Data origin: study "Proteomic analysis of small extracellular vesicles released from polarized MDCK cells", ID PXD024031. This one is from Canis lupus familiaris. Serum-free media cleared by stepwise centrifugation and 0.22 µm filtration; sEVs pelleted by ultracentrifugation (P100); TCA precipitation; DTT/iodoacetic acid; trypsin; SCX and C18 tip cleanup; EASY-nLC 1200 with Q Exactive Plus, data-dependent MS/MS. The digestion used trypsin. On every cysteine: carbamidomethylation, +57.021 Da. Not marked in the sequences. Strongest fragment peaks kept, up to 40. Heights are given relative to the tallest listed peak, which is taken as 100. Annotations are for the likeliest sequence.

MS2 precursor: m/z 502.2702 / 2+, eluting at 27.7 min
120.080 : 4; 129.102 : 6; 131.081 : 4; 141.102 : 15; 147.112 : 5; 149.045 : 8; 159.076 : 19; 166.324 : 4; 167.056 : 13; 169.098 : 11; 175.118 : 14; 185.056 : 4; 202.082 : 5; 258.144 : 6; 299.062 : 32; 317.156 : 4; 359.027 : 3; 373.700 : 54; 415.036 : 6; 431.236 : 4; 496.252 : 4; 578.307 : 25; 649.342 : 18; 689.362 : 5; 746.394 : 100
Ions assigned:
- 746.394: y6+
- 373.700: y6++
- 578.307: y4+
- 159.076: b2+
- 649.342: y5+
- 141.102: int. PA-CO
- 175.118: y1+
- 169.098: int. PA
- 258.144: b3+
- 431.236: y3+
- 120.080: Imm-F
- 131.081: a2+
ID: TGVPAFQQR - very strong
Mods: none
Chemical formula: C44H70N14O13
Precursor mass error: +1.2 ppm
Bond coverage: 6 of 8
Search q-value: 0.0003
Measured neutral mass: 1002.526 Da